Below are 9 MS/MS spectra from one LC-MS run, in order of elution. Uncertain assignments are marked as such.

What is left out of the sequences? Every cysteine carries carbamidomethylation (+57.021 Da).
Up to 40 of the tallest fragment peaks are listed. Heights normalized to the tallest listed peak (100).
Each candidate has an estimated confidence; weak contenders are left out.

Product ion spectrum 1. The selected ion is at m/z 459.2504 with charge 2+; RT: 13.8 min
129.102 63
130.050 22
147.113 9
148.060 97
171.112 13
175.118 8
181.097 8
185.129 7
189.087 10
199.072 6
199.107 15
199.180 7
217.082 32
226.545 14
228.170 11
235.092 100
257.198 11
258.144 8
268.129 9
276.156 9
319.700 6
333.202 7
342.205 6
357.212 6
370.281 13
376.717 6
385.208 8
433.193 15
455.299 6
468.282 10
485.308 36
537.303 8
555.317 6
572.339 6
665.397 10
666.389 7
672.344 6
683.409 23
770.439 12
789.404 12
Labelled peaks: {"y1 +K": 147.113, "y2 +E": 276.156, "b2 +EK": 258.144, "b3 +V": 357.212, "y1-18": 129.102, "y7-18": 770.439}
Top candidate: EKVLGDEK - fairly confident
Calculated mass: 916.4866 Da | Explained intensity: 16% | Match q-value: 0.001 | Measured neutral mass: 916.486 Da

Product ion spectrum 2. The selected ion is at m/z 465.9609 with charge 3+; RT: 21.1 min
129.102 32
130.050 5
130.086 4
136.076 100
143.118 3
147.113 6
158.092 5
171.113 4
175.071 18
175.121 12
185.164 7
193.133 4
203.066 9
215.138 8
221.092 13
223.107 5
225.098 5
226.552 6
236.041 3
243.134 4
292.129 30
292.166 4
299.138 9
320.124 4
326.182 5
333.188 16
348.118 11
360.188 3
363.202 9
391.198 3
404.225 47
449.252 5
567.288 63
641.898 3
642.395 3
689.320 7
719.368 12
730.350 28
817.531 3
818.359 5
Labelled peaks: {"y1 +K": 147.113, "y11^2+": 641.898, "y1-18": 129.102, "y1-17": 130.086, "b4-17": 449.252, "y11^2+ iso1": 642.395}
Top candidate: LKSHITSQLLKK - tentative
Measured neutral mass: 1394.861 Da
Apparently also in the isolation window: DSYYAGTR (2+), giving b2 203.066, y3 333.188, y4 404.225, y5 567.288, y6 730.350

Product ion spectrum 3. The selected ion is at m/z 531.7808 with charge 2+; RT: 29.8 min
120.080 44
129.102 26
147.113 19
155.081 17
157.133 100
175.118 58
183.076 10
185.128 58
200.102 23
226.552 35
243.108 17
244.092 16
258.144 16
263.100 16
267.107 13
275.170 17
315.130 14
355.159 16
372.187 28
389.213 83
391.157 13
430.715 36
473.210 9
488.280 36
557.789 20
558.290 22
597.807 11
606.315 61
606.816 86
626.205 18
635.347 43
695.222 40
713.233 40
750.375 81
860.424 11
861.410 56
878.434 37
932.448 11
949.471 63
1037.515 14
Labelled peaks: {"y1 +K": 147.113, "y2 +Q": 275.170, "y3 +N": 389.213, "y4 +V": 488.280, "y5 +F": 635.347, "y6 +D": 750.375, "y7 +Q": 878.434, "y8 +A": 949.471, "b2 +IA": 185.128, "y1-18": 129.102, "y2-17": 258.144, "y3-17": 372.187, "y7-18": 860.424, "y7-17": 861.410, "y7-18^2+": 430.715, "y8-17": 932.448, "a2": 157.133, "AQ internal": 200.102, "NQ internal": 243.108, "QD internal": 244.092, "DF internal": 263.100, "AQD internal": 315.130, "QDF internal": 391.157, "imm(F)": 120.080}
Top candidate: IAQDFVNQK - confident
Calculated mass: 1061.5506 Da | Explained intensity: 65% | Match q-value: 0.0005 | Measured neutral mass: 1061.547 Da

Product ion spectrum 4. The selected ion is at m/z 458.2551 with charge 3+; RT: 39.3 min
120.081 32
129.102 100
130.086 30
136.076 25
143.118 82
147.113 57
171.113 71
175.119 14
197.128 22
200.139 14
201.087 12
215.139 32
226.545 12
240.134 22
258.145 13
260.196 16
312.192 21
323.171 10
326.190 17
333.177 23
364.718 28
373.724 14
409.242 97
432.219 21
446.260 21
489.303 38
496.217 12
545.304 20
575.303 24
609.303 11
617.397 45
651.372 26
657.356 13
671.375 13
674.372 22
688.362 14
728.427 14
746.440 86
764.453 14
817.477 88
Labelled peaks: {"y1 +R": 175.119, "y4 +M[Oxidation]SS": 496.217, "y5 +I": 609.303, "b5": 651.372, "b5^2+": 326.190, "b6 +I": 764.453, "y4-64": 432.219, "y5-64": 545.304, "b6-18": 746.440, "b6-18^2+": 373.724, "imm(F)": 120.081}
Top candidate: HRLPFIIM[Oxidation]SSR - fairly confident
Calculated mass: 1371.7445 Da | Explained intensity: 21% | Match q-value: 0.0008 | Measured neutral mass: 1371.743 Da
Apparently also in the isolation window: ELVEIGEK (2+), giving y1 147.113, y3 333.177, y4 446.260, y5 575.303, y6 674.372

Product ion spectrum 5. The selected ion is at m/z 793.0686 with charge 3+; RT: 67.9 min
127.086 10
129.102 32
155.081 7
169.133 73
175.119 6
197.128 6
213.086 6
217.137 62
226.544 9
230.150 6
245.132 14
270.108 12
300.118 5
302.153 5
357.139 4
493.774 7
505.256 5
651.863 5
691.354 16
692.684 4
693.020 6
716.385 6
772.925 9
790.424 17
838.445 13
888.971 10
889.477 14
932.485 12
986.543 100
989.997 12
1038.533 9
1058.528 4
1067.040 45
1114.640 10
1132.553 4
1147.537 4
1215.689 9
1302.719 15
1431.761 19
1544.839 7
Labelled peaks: {"y1 +R": 175.119, "y4 +CAV": 505.256, "y6 +SV": 691.354, "y7 +V": 790.424, "y9 +PV": 986.543, "y9^2+": 493.774, "y10 +K": 1114.640, "y11 +T": 1215.689, "y12 +S": 1302.719, "y12^2+": 651.863, "y13 +E": 1431.761, "y13^2+": 716.385, "y14 +I": 1544.839, "y14^2+": 772.925, "y15^2+ +M": 838.445, "y16^2+ +T": 888.971, "y17^2+ +S": 932.485, "y18^2+ +D": 989.997, "y19^2+ +P": 1038.533, "y19^3+": 692.684, "y20^2+ +G": 1067.040, "y21^2+ +M": 1132.553, "b2 +LM": 245.132, "b3 +G": 302.153, "y20-17^2+": 1058.528, "a2": 217.137, "GP-28 internal": 127.086, "GP internal": 155.081, "PV-28 internal": 169.133, "PV internal": 197.128, "PD internal": 213.086, "TK internal": 230.150, "GPD internal": 270.108, "PDS internal": 300.118, "GPDS internal": 357.139, "y19^3+ iso1": 693.020, "y16^2+ iso1": 889.477}
Top candidate: LMGPDSTMIESTKPVVSVCAVR - confident
Calculated mass: 2376.1851 Da | Explained intensity: 93% | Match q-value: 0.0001 | Measured neutral mass: 2376.184 Da

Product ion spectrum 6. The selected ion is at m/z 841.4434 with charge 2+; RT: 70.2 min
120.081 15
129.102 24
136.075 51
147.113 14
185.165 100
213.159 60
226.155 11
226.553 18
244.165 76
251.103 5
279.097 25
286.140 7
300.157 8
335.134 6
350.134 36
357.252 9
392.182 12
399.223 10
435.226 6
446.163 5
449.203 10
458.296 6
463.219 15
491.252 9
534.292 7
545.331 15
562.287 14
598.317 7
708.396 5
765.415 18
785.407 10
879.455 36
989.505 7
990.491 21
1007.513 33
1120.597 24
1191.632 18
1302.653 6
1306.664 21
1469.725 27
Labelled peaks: {"y1 +K": 147.113, "y2 +P": 244.165, "y3 +L": 357.252, "y4 +T": 458.296, "y5 +S": 545.331, "y6 +Y": 708.396, "y7 +G": 765.415, "y8 +N": 879.455, "y9 +Q": 1007.513, "y10 +L": 1120.597, "y11 +A": 1191.632, "y12 +D": 1306.664, "y13 +Y": 1469.725, "b2 +VI": 213.159, "b4 +YD": 491.252, "b5 +A": 562.287, "y1-18": 129.102, "y2-18": 226.155, "y9-18": 989.505, "y9-17": 990.491, "a2": 185.165, "a5": 534.292, "YS internal": 251.103, "YD internal": 279.097, "DAL internal": 300.157, "NGY internal": 335.134, "YDA internal": 350.134, "IYD internal": 392.182, "STLP internal": 399.223, "IYDA internal": 463.219, "imm(Y)": 136.075}
Top candidate: VIYDALQNGYSTLPK - confident
Calculated mass: 1680.8723 Da | Explained intensity: 90% | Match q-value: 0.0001 | Measured neutral mass: 1680.872 Da

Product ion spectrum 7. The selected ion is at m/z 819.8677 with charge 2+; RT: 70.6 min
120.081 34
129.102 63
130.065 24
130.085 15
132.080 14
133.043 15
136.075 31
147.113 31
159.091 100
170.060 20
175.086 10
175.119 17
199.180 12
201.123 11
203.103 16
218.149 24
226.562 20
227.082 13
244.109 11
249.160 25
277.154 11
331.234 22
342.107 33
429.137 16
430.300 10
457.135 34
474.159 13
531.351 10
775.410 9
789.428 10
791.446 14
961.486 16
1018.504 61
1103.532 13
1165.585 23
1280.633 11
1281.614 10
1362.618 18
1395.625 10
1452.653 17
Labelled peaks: {"y1 +K": 147.113, "y2 +A": 218.149, "y3 +L": 331.234, "y4 +V": 430.300, "y5 +T": 531.351, "y7 +EE": 789.428, "y9 +GD": 961.486, "y10 +G": 1018.504, "y11 +F": 1165.585, "y13 +DD": 1395.625, "y14 +G": 1452.653, "b2 +WG": 244.109, "b4 +DD": 474.159, "y1-18": 129.102, "y1-17": 130.085, "y2-17": 201.123, "imm(F)": 120.081, "imm(W)": 159.091}
Top candidate: WGDDFGGDEETVLAK - confident
Calculated mass: 1637.7209 Da | Explained intensity: 55% | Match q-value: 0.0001 | Measured neutral mass: 1637.721 Da

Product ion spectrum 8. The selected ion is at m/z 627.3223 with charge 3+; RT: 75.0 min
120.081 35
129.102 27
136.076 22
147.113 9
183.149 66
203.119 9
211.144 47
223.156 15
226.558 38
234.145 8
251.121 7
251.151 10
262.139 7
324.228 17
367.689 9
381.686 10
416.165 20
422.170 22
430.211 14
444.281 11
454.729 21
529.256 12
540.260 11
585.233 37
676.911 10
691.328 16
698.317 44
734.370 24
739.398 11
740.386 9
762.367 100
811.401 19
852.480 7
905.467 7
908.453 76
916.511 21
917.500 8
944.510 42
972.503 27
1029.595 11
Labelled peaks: {"y1 +K": 147.113, "y2 +D": 262.139, "y3 +C": 422.170, "y4 +Y": 585.233, "y5 +I": 698.317, "y6 +I": 811.401, "y7 +P": 908.453, "y7^2+": 454.729, "b5": 691.328, "b6 +A": 762.367, "b6^2+": 381.686, "b7^2+ +P": 430.211, "b8 +I": 972.503, "y1-18": 129.102, "a6": 734.370, "a8": 944.510, "PI-28 internal": 183.149, "PI internal": 211.144, "IPI internal": 324.228, "imm(Y)": 136.076}
Top candidate: QRYWGAPIPIIYCDK - confident
Calculated mass: 1878.9451 Da | Explained intensity: 71% | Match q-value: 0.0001 | Measured neutral mass: 1878.945 Da

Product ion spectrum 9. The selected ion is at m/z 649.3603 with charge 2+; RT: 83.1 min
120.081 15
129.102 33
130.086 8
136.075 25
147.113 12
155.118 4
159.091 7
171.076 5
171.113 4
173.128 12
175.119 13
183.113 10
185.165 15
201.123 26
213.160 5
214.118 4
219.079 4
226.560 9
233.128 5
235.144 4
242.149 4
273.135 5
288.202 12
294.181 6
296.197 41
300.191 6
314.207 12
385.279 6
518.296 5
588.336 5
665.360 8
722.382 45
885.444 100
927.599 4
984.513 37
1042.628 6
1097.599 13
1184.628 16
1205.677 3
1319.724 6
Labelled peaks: {"y1 +R": 175.119, "y2 +I": 288.202, "y4 +TE": 518.296, "y5 +F": 665.360, "y6 +G": 722.382, "y7 +Y": 885.444, "y8 +V": 984.513, "y9 +L": 1097.599, "y10 +S": 1184.628, "b2 +IS": 201.123, "b3 +L": 314.207, "b2-18": 183.113, "b3-18": 296.197, "a2": 173.128, "LV-28 internal": 185.165, "LV internal": 213.160, "SLV internal": 300.191, "imm(F)": 120.081, "imm(Y)": 136.075}
Top candidate: ISLVYGFTEIR - confident
Calculated mass: 1296.7078 Da | Explained intensity: 75% | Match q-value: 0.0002 | Measured neutral mass: 1296.706 Da

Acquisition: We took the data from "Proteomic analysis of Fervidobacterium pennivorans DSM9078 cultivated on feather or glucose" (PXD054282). The analysed material came from Fervidobacterium pennivorans DSM 9078. Sample conditions: strain: DSM 9078; genome: CP003260. Protease for the digest: trypsin. Instrument | Orbitrap Exploris 480.